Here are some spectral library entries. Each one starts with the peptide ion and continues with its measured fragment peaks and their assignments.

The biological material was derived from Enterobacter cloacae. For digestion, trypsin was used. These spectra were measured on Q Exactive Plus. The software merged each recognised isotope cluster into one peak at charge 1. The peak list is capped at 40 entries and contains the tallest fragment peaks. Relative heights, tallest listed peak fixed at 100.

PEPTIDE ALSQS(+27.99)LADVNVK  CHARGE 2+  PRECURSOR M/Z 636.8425
(101.072 23) [Q immonium];(102.056 14);(105.067 15);
(110.072 83);(120.081 34);(127.087 14);
(129.103 57) [y1-H2O];(130.087 16) [y1-NH3];(136.076 44);
(147.113 26) [y1];(157.134 100) [a2];(159.093 20);
(175.120 36);(185.129 61) [b2];(187.145 19);
(201.124 18);(215.140 15);(216.099 30);
(239.115 33);(244.166 27) [a3];(251.151 21);
(320.174 19);(338.183 70);(360.228 19) [y3];
(368.157 37);(437.215 30);(451.269 16);
(459.295 21) [y4];(574.324 23) [y5];(645.361 41) [y6];
(745.393 16);(758.446 20) [y7];(790.435 19);
(819.449 46);(873.470 62) [y8];(933.538 20);
(984.507 16) [y9-NH3];(1001.538 20) [y9];(1069.593 29);
(1088.562 52) [y10]
Assignment confidence: probable, 90%